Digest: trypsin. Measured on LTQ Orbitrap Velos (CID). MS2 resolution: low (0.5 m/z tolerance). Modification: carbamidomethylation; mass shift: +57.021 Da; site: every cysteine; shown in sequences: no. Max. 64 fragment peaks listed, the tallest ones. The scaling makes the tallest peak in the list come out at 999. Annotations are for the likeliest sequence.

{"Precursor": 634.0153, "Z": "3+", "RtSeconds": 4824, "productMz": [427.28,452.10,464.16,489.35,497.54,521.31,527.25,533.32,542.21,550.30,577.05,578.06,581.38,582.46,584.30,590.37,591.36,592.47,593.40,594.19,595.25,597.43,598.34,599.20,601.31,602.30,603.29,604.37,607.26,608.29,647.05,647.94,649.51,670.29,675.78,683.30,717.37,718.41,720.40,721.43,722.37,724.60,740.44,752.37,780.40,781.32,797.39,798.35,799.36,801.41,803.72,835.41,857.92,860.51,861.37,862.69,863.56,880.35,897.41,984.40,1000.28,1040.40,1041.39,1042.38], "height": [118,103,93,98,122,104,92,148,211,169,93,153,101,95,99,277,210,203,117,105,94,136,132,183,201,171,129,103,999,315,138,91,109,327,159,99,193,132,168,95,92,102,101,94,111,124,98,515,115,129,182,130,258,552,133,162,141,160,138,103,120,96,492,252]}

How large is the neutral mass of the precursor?
1899.024 Da. Working: subtract the proton mass 1.00728 from the m/z, then multiply by 3.

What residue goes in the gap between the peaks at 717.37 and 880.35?
Between the peaks lies a gap of 162.98, matching tyrosine (Y), for which the residue mass is 163.06.

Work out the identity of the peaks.
550.30 y4, 607.26 y5 +G, 720.40 y6 +I, 835.41 y7 +D, 717.37 b6, 880.35 b7 +Y, 675.78 b13++, 860.51 b16++ +QQI, 533.32 b10++ or y4-NH3, 601.31 b5-NH3 or y16+++, 608.29 y5 iso1, 721.43 y6 iso1

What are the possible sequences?
VR[Label:13C(6)]PCVVYGGADIGQQIR[Label:13C(6)]
How sure: 99%